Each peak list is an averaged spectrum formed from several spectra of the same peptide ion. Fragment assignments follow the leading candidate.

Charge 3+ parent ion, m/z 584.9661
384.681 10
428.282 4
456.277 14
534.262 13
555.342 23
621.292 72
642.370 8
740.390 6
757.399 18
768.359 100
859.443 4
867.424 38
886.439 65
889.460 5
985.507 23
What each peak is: [(534.262, "y4"), (621.292, "y5 +S"), (768.359, "y6 +F"), (384.681, "y6²⁺"), (867.424, "y7 +V"), (456.277, "b4"), (555.342, "b5 +V"), (642.370, "b6 +S"), (757.399, "b7 +N[+0.9840]"), (886.439, "b8 +E"), (985.507, "b9 +V"), (428.282, "a4")]
Match: KLDVVSN[+0.9840]EVFSNC[+57.0215]LK 99%
Formula: C76H125N19O26S | Calculated monoisotopic mass: 1751.8764 Da | Intensity explained: 96% | Backbone bonds with an ion: 8 of 14 | Residues whose order the peaks leave open: K1-V4, N12-K15

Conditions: The biological material was derived from Zea mays. The data were collected using CID fragmentation.